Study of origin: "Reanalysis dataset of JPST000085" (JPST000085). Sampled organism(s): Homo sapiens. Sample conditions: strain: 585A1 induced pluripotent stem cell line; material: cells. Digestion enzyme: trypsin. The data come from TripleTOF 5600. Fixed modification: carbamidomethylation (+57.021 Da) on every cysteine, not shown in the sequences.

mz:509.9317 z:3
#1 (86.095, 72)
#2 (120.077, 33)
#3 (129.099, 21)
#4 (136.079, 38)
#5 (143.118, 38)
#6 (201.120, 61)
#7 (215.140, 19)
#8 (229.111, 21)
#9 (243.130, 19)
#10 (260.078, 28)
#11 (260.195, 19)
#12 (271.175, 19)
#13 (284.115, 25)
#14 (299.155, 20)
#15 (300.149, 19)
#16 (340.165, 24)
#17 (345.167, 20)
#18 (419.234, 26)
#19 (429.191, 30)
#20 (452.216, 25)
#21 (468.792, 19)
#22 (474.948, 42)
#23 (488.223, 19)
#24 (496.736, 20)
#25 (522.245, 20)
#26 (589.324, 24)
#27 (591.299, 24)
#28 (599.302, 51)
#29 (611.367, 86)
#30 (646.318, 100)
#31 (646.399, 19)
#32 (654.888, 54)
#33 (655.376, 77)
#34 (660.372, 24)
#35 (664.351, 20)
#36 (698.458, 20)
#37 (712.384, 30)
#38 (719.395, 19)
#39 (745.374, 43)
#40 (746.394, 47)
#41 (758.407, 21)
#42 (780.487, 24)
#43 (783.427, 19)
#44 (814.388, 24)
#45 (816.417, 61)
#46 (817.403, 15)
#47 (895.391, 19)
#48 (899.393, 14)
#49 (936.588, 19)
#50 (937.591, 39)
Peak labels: 646.318 -> y6, 86.095 -> Imm-L/I, 201.120 -> a2, 816.417 -> y8, 599.302 -> b6, 745.374 -> y7, 429.191 -> b4, 712.384 -> b7, 783.427 -> b8
Proposed sequence: DLAEIGIAVGNNDVK (confidence 0.90)
PTMs: none; Formula: C65H110N18O24; Precursor mass error: -13.6 ppm; From protein: Kinesin-1 heavy chain (KIF5B, P33176); Precursor neutral mass: 1526.773 Da